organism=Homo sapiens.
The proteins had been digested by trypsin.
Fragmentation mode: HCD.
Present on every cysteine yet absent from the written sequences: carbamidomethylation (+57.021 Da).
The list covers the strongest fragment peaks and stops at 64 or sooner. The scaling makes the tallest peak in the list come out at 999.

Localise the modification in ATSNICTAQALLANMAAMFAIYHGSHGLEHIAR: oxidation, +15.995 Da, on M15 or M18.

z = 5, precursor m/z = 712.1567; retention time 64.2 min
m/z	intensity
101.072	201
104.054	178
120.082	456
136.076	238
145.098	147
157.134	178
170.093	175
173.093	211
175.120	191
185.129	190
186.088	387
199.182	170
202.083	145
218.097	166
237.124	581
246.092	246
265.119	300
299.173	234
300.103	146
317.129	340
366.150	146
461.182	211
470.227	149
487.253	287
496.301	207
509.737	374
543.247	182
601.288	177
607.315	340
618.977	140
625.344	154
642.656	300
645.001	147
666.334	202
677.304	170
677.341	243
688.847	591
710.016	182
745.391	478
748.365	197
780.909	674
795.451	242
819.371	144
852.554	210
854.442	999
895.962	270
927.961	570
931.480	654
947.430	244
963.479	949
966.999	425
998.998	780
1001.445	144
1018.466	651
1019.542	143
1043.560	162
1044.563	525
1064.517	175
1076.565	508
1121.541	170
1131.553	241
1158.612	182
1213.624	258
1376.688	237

Placement on M18 fits y16(2+) at 927.961, y17(2+) at 963.479 and y18(2+) at 998.998; placement on M15 does not. Position of the modification: M18. Written out: ATSNICTAQALLANMAAM[Oxidation]FAIYHGSHGLEHIAR.

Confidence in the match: high
Annotated peaks:
- 175.12: y1
- 496.30: y4
- 625.34: y5
- 795.45: y7
- 1019.54: y9
- 1076.57: y10
- 1213.62: y11
- 607.32: y11(2+)
- 1376.69: y12
- 688.85: y12(2+)
- 745.39: y13(2+)
- 780.91: y14(2+)
- 854.44: y15(2+)
- 927.96: y16(2+)
- 618.98: y16(3+)
- 963.48: y17(2+)
- 642.66: y17(3+)
- 999.00: y18(2+)
- 666.33: y18(3+)
- 1064.52: y19(2+)
- 710.02: y19(3+)
- 1121.54: y20(2+)
- 173.09: b2
- 487.25: b5
- 819.37: b8
- 947.43: b9
- 1018.47: b10
- 1131.55: b11
- 895.96: y16-64(2+)
- 931.48: y17-64(2+)
- 967.00: y18-64(2+)
- 470.23: b5-17
- 1001.45: b10-17
- 145.10: a2
- 157.13: int(AL-28)
- 185.13: int(AL)
- 186.09: int(AN)
- 202.08: int(SN)
- 218.10: int(NM-28)
- 246.09: int(NM)
- 299.17: int(LAN)
- 317.13: int(ANM)
- 366.15: int(AM[Oxidation]F)
- 461.18: int(CTAQ)
- 101.07: Imm-Q
- 104.05: Imm-M
- 120.08: Imm-F
- 136.08: Imm-Y